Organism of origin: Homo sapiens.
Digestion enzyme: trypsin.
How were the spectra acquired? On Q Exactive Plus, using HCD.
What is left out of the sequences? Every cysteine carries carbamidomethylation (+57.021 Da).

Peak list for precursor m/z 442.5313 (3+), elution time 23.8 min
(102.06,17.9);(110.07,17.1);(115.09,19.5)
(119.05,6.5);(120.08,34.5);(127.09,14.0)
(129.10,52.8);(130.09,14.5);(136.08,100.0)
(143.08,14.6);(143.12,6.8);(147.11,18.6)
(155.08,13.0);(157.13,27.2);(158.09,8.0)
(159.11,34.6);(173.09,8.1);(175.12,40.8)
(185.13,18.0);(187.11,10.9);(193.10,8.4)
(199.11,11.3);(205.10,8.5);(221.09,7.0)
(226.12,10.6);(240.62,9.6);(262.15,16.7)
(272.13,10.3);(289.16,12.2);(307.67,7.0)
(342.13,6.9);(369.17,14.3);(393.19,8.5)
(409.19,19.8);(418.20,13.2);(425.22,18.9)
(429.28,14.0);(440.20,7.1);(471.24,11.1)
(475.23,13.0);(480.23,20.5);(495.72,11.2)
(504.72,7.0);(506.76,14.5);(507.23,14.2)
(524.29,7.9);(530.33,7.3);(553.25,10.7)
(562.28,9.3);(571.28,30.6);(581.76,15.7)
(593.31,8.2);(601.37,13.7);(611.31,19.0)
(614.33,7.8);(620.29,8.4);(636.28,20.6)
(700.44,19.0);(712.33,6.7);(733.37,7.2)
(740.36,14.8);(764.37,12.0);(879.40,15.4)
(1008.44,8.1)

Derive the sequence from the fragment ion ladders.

The precursor at m/z 442.5313, charge 3+, has a neutral mass of 1324.572 Da.

y series (read from the C-terminus; start 19.018, water plus a proton):
y1 175.12: +156.10 = R
y2 262.15: +87.03 = S
y3 393.19: +131.04 = M
y4 507.23: +114.04 = N
y5 636.28: +129.05 = E
y6 764.37: +128.09 = K
y7 879.40: +115.03 = D
y8 1008.44: +129.04 = E
MH+ - last y ion: 317.14 = tentatively M + W, order unknown

What the steps support is <317.14>EDKENMSR; they leave the rest open.

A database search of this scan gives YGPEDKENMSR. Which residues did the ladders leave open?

317.14 Da is YGP, whose residues add up to 317.138.
Its calculated mass is 1324.572 Da, and the precursor gives 1324.572.

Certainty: 0.99
Peak labels:
102.06,E immonium
136.08,Y immonium
158.09,y1-NH3+
175.12,y1+
193.10,a2+
221.09,b2+
262.15,y2+
342.13,int PED
369.17,y9+++
393.19,y3+
440.20,y7++
495.72,y8-H2O++
504.72,y8++
507.23,y4+
553.25,y9++
581.76,y10++
636.28,y5+
764.37,y6+
879.40,y7+
1008.44,y8+
Probable co-eluting peptide: RDHALLEEQSK, 3+, precursor 442.57. Ions: y1+ 147.11, b2+ 272.13, b3+ 409.19, b4+ 480.23, b5+ 593.31, y5+ 620.29, y6+ 733.37